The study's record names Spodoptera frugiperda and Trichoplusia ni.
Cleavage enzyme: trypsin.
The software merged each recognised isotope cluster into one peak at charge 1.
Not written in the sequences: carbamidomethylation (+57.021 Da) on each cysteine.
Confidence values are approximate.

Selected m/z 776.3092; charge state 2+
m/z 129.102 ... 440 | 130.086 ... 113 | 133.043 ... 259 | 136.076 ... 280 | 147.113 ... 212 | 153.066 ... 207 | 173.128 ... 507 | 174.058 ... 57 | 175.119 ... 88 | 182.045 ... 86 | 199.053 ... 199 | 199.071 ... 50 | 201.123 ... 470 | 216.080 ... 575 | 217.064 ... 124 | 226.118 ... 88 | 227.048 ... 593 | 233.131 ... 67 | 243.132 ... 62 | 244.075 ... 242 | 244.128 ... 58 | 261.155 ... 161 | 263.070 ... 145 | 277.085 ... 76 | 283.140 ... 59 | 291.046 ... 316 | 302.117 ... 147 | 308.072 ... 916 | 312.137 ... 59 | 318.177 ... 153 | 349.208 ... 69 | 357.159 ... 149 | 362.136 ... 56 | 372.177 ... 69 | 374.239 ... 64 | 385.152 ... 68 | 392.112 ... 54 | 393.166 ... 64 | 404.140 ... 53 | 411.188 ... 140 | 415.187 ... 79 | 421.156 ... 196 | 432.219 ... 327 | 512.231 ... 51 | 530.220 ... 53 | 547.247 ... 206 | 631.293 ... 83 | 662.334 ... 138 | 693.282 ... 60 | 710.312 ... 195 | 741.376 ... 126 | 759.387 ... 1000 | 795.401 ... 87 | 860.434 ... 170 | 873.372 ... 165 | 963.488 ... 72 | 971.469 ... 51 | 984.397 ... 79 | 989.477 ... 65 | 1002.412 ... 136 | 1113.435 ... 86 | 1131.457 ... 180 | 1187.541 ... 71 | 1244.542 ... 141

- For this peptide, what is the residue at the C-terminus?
  Lysine [K].

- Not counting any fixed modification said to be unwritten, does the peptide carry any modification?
  Yes. Present: oxidation on M2.

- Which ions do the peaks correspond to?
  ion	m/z
y1+	147.113
y2+	261.155
y3+	318.177
y4+	432.219
y5+	547.247
y6+	710.312
y7+	873.372
y8+	1002.412
y9+	1131.457
y10+	1244.542
b2+	308.072
b3+	421.156
y1-H2O+	129.102
y1-NH3+	130.086
y2-NH3+	244.128
y5-NH3+	530.220
y6-NH3+	693.282
y8-H2O+	984.397
b2-CH4SO+	244.075
b3-CH4SO+	357.159
a1+	133.043
a3+	393.166
int IEE	372.177
imm. Y	136.076

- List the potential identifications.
  CM(+15.99)IEEYYDNGNK
ID confidence: very strong, 99%

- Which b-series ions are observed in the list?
  b2 and b3.

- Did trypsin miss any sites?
  Missed sites: 0.

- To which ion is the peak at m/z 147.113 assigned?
  m/z 147.113 corresponds to y1+, i.e. the last residue (K), charge 1+.